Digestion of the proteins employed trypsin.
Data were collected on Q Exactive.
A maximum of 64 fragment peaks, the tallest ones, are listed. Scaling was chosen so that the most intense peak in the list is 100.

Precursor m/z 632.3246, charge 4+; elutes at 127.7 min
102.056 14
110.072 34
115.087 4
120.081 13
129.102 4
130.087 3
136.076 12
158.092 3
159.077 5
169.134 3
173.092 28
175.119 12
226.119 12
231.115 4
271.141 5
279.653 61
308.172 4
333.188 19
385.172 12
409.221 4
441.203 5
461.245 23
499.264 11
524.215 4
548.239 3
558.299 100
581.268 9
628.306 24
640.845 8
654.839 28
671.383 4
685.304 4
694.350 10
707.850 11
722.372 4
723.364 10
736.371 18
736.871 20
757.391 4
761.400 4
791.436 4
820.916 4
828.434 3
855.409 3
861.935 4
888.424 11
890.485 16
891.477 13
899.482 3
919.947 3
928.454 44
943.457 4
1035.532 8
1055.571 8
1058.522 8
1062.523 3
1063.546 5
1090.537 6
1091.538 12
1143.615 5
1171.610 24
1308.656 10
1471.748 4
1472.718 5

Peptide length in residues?
The peptide is 22 residues long.

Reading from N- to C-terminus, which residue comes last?
R, arginine.

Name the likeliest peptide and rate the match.
RNDLEPYIGLHYPATDIPQASR
Probability: 99%

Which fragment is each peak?
558.30 y5, 279.65 y5^2, 928.45 b16^2, 110.07 immonium H, 654.84 b11^2, 173.09 internal AT, 628.31 b5, 1171.61 b10, 461.25 y4, 736.87 b12^2 isotope, 333.19 y3, 736.37 b12^2, 102.06 immonium E, 175.12 y1, 226.12 internal PQ, 385.17 internal PATD, 136.08 immonium Y, 499.26 b4, 888.42 b7, 1308.66 b11, 1058.52 b9, 159.08 internal AS, 271.14 y5-17^2, 1143.62 a10, 861.94 b15-18^2, 1471.75 b12, 308.17 internal GLH, 671.38 y6, 919.95 b16-17^2, 158.09 y1-17

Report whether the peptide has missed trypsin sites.
The peptide has 1, after R1.

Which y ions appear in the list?
y1, y3, y4, y5 and y6.